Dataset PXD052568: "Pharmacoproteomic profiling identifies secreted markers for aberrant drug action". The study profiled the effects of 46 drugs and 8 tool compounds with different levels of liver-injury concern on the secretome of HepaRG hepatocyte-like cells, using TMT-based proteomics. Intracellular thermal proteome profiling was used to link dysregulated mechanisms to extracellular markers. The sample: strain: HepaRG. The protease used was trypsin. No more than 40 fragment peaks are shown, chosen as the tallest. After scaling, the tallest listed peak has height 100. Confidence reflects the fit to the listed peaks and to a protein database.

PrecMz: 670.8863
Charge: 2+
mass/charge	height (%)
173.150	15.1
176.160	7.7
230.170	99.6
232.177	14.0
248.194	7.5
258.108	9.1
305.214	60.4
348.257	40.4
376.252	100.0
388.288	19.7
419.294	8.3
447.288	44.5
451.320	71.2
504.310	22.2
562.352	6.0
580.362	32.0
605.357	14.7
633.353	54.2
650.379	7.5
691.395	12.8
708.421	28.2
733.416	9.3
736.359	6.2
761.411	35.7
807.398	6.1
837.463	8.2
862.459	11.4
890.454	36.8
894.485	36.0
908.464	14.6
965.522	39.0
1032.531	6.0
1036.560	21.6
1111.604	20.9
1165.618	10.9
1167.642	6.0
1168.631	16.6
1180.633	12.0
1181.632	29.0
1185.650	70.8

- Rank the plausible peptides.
  [TMTpro]-AAGEQEK[TMTpro], high, 99%

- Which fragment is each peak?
  258.108 internal EQ; 305.214 intact tag; 348.257 a1; 376.252 b1; 419.294 a2; 447.288 b2; 451.320 y1; 504.310 b3; 562.352 y2-H2O; 580.362 y2; 605.357 a4; 633.353 b4; 691.395 y3-NH3; 708.421 y3; 733.416 a5; 761.411 b5; 837.463 y4; 862.459 a6; 890.454 b6; 894.485 y5; 965.522 y6

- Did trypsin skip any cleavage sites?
  Missed sites: 0.

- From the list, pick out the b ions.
  b1, b2, b3, b4, b5 and b6.

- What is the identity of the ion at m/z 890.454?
  The ion observed at m/z 890.454 is b6. It represents the first 6 residues (AAGEQE), charge 1+.